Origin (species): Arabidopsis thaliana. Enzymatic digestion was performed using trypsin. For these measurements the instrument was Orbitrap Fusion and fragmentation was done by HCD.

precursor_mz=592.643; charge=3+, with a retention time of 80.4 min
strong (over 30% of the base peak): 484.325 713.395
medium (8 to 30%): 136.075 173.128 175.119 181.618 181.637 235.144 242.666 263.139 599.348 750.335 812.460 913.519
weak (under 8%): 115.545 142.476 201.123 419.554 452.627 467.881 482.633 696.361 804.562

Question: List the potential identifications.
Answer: VYEETAGLTVNDPVLR (0.99)

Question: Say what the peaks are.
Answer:
* 136.075 = Imm-Y
* 173.128 = TV-CO internal
* 175.119 = y1
* 201.123 = TV internal
* 235.144 = a2
* 242.666 = y4²⁺
* 263.139 = b2
* 484.325 = y4
* 599.348 = y5
* 713.395 = y6
* 750.335 = b7
* 812.460 = y7
* 913.519 = y8

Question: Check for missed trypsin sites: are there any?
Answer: None.

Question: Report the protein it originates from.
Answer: V-type proton ATPase catalytic subunit A (VHA-A, O23654), residues 69 to 84.

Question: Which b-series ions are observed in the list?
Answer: b2 and b7.